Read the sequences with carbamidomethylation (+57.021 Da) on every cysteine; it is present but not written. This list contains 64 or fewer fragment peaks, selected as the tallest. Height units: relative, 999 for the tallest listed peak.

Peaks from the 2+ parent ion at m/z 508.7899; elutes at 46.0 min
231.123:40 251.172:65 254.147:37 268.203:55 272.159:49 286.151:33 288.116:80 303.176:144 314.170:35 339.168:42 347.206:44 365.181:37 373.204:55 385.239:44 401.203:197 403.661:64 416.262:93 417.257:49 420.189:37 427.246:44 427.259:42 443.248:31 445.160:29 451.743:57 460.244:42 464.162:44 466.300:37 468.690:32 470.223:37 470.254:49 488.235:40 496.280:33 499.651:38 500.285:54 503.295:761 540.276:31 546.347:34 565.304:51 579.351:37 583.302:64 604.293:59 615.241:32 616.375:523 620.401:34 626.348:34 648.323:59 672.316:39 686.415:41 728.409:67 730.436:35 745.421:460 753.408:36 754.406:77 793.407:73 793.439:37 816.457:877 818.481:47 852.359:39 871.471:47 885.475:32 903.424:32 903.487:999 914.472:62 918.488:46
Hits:
#1 ISAELSLAGR [99%]
Molecular formula: C43H77N13O15
Monoisotopic mass: 1015.5662 Da
Precursor error: -0.9 ppm
Intensity explained: 68%
Backbone bonds with an ion: 7 of 9
Order not shown by the fragments: A8-R10
Fragment assignments: 254.15 b(3)-H2O; 272.16 b(3); 286.15 y(3)-NH3; 288.12 int SAE; 303.18 y(3); 314.17 int AEL; 401.20 b(4); 416.26 y(4); 443.25 y(9)-H2O++; 496.28 b(5)-H2O; 503.30 y(5); 583.30 b(6)-H2O; 616.38 y(6); 745.42 y(7); 816.46 y(8); 885.48 y(9)-H2O; 903.49 y(9)

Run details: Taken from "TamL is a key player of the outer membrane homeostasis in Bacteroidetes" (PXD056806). Organism: Flavobacterium johnsoniae. Sample details: medium: CYE medium. For digestion, trypsin was used. Instrument for these spectra: timsTOF Pro.